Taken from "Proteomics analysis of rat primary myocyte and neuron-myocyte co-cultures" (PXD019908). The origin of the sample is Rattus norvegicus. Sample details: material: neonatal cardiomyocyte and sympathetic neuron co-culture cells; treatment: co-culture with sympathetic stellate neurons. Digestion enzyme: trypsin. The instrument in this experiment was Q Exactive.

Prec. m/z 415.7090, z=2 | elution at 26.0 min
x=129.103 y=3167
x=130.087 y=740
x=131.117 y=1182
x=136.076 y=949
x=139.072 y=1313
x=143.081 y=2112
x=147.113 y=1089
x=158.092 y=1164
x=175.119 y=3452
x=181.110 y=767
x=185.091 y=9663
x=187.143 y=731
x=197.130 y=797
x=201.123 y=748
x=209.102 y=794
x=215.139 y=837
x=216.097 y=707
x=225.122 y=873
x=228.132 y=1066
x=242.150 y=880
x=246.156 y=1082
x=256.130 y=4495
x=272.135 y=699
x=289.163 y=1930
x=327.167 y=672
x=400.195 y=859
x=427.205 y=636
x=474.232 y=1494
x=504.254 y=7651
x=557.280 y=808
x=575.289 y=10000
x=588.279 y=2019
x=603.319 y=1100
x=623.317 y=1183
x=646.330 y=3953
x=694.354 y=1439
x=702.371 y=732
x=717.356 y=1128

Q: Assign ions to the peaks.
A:
| m/z | ion |
|---|---|
| 175.119 | y1 +R |
| 289.163 | y3 +GG |
| 504.254 | y5 +SQ |
| 575.289 | y6 +A |
| 646.330 | y7 +A |
| 717.356 | y8 +A |
| 185.091 | b2 +[+42.0106]-AA |
| 256.130 | b3 +A |
| 327.167 | b4 +A |
| 158.092 | y1-NH3 |
| 272.135 | y3-NH3 |
| 400.195 | y4-NH3 |
| 557.280 | y6-H2O |
| 228.132 | a3 |
| 143.081 | int AA |
| 216.097 | int SQ |

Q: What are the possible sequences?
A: [+42.0106]-AAAASQGGR (high)

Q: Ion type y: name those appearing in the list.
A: y1, y3, y5, y6, y7 and y8.

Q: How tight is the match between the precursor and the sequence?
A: The calculated m/z is 415.7094, so the error is -0.9 ppm.

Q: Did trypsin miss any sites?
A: None present.